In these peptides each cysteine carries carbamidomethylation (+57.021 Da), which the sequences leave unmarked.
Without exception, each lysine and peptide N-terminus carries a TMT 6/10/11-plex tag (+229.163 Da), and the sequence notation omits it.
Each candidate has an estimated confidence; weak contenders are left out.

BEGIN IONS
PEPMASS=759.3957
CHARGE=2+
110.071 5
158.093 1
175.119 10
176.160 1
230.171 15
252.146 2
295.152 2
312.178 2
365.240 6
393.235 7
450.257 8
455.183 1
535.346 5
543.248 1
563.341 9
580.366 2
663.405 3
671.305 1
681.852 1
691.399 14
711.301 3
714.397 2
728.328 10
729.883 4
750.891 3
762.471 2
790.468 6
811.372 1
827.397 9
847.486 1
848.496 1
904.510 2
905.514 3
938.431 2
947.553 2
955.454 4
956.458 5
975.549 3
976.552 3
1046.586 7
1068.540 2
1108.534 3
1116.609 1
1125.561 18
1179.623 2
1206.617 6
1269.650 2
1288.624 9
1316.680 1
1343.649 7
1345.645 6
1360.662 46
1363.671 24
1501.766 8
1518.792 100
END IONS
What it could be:
1. YGLQVGGAACHR - very strong
Calculated monoisotopic mass: 1516.7772 Da
Precursor error: -0.2 ppm
Explained intensity: 44%
Backbone bonds with an ion: 11 of 11
Measured neutral mass: 1516.777 Da
Identified fragments: 110.07: imm. H, 158.09: y1-NH3, 175.12: y1, 230.17: whole tag, 295.15: y2-NH3, 312.18: y2, 365.24: a1, 393.24: b1, 450.26: b2, 455.18: y3-NH3, 535.35: a3, 543.25: y4, 563.34: b3, 663.41: a4, 671.31: y6, 691.40: b4, 711.30: y7-NH3, 728.33: y7, 750.89: p-NH3 2+, 762.47: a5, 790.47: b5, 827.40: y8, 847.49: b6, 848.50: b6 iso1, 904.51: b7, 938.43: y9-NH3, 947.55: a8, 955.45: y9, 956.46: y9 iso1, 975.55: b8, 1046.59: b9, 1068.54: y10, 1108.53: y11-NH3, 1125.56: y11, 1206.62: b10

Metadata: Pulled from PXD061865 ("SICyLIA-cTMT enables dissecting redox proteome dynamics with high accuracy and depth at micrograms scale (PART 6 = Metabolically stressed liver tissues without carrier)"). Source species: Mus musculus. Sample conditions: strain: C57BL/6J background; material: liver; tmt channels: wild type and ob/ob mouse livers. Digestion protease: trypsin. The mass spectrometer was Orbitrap Fusion Lumos. Peaks come from MaxQuant's processed lists, in which most multiply charged fragments are given as 1+.